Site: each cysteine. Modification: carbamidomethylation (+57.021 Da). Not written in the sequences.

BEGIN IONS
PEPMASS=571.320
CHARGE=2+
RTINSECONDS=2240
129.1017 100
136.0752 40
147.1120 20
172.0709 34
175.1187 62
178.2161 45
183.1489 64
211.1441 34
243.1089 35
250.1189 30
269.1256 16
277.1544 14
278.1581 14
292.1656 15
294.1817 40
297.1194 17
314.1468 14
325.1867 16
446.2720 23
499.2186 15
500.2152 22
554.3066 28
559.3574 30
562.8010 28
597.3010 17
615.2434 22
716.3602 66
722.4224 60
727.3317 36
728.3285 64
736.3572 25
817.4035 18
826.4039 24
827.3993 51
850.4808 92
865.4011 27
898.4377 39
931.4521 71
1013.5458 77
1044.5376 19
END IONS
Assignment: KYQYLLTGR
Estimated confidence: confident
Modified residues: none | Molecular formula: C53H84N14O14 | Taxon: Homo sapiens | Precursor neutral mass: 1140.625 Da | Cleavage: one end was not made by the enzyme
Marked peaks:
* 136.0752 = imm(Y)
* 175.1187 = y(1)
* 292.1656 = b(2)
* 446.2720 = y(4)
* 559.3574 = y(5)
* 722.4224 = y(6)
* 850.4808 = y(7)
* 1013.5458 = y(8)

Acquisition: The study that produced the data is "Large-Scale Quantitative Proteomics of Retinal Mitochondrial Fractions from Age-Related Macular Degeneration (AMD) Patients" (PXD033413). Sample species: Homo sapiens. The sample: material: retinal pigment epithelium, organelle-enriched fraction; clinical group: early AMD (Minnesota Grading System stage 2). The enzyme used for digestion was trypsin. Instrument of acquisition: Orbitrap Fusion Lumos.